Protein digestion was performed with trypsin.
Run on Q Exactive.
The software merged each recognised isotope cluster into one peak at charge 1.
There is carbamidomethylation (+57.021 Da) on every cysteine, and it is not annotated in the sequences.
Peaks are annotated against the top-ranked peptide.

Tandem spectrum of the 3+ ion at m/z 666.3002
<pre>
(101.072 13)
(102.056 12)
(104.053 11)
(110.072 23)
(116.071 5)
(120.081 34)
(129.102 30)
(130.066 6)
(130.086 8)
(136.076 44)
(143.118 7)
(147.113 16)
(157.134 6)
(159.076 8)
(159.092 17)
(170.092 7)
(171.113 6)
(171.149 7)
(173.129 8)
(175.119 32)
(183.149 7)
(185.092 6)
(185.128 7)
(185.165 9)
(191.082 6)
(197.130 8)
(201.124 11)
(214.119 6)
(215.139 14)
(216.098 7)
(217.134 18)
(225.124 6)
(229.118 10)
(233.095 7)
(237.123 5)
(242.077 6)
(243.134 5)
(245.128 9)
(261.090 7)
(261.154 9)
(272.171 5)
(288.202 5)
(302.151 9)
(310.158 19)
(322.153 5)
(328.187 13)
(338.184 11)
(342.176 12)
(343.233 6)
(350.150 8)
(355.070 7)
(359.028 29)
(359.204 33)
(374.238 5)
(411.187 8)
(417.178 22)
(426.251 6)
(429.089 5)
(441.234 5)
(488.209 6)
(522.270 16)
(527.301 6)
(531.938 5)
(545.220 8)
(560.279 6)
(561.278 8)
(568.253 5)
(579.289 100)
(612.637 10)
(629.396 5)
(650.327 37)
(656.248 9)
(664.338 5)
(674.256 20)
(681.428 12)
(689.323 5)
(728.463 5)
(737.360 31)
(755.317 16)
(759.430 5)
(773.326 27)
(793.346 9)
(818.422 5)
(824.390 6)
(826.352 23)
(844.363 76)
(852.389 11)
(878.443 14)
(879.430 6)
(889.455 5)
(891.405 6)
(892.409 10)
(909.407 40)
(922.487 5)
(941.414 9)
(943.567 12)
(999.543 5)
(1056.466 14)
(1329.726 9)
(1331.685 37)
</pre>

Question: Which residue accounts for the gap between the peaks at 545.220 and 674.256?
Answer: Peak-to-peak difference 129.036; matches glutamate (E), residue mass 129.043.

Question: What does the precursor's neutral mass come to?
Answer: Subtract 1.00728 from the m/z and multiply the result by 3: 1995.879 Da.

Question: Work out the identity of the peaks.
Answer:
| m/z | ion |
|---|---|
| 175.12 | y1 |
| 359.20 | y3 |
| 522.27 | y4 |
| 579.29 | y5 |
| 650.33 | y6 |
| 737.36 | y7 |
| 852.39 | y8 |
| 909.41 | y9 |
| 1056.47 | y10 |
| 545.22 | b4 |
| 674.26 | b5 |
| 773.33 | b6 |
| 844.36 | b7 |
| 941.41 | b8 |
| 245.13 | y2-17 |
| 342.18 | y3-17 |
| 561.28 | y5-18 |
| 891.41 | y9-18 |
| 568.25 | y11-18^2 |
| 656.25 | b5-18 |
| 755.32 | b6-18 |
| 826.35 | b7-18 |
| 102.06 | a1 |
| 143.12 | VA-28 internal |
| 159.08 | SA internal |
| 171.11 | VA internal |
| 185.09 | PS internal |
| 201.12 | EV-28 internal |
| 216.10 | SAG internal |
| 229.12 | EV internal |
| 302.15 | PFG internal |
| 417.18 | PFGD internal |
| 104.05 | imm M |
| 110.07 | imm H |
| 120.08 | imm F |
| 136.08 | imm Y |

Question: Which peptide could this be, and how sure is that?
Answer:
#1 EFMHEVAPFGDSAGYPSR (0.99)

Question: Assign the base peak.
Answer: The ion observed at m/z 579.289 is y5. It represents the last 5 residues (GYPSR), charge 1+.

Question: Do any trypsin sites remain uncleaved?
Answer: No site was missed.

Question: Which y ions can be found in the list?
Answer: y1, y3, y4, y5, y6, y7, y8, y9 and y10.

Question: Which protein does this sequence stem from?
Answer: Peptidyl-prolyl cis-trans isomerase (Tb08.5H5.440, Q57UJ5), residues 178 to 195.